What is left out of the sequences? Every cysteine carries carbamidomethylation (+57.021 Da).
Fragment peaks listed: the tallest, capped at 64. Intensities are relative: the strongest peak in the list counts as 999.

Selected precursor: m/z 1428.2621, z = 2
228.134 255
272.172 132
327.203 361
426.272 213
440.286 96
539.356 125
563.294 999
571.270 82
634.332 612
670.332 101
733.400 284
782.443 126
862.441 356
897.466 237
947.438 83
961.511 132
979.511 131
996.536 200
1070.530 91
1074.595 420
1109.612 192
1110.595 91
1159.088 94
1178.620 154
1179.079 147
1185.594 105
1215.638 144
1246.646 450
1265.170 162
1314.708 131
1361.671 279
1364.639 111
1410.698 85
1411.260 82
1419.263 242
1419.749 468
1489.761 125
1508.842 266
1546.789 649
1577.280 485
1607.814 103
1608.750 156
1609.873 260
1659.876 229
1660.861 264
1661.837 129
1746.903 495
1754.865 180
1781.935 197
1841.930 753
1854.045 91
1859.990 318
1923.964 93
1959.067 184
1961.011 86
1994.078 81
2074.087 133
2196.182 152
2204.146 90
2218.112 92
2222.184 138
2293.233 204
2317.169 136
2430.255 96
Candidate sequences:
#1 VQVVLNEDVLSLGKDGDLVEVAPGYAR (0.99)
Modifications: none
Calculated mass: 2854.5076 Da
Bond coverage: 19 of 26
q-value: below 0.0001
Measured neutral mass: 2854.510 Da
Matched peaks:
- 228.134: b2
- 327.203: b3
- 426.272: b4
- 440.286: internal QVVL
- 539.356: b5
- 563.294: y5
- 634.332: y6
- 733.400: y7
- 782.443: b7
- 862.441: y8
- 897.466: b8
- 961.511: y9
- 979.511: b9-NH3
- 996.536: b9
- 1074.595: y10
- 1109.612: b10
- 1159.088: y22^2
- 1215.638: y23^2
- 1246.646: y12
- 1265.170: y24^2
- 1314.708: y25^2
- 1361.671: y13
- 1419.263: precursor-H2O^2
- 1419.749: precursor-NH3^2
- 1489.761: y14
- 1546.789: y15
- 1609.873: b15
- 1659.876: y16
- 1746.903: y17
- 1781.935: b17
- 1859.990: y18
- 1959.067: y19
- 1994.078: b19
- 2074.087: y20
- 2222.184: b21
- 2293.233: b22
- 2317.169: y22
- 2430.255: y23

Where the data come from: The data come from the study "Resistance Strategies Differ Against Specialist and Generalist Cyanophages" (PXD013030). Experimental condition: organism: Synechococcus; treatment: cyanophage infection. The protease used was trypsin. MS/MS on Q Exactive, fragmentation by HCD.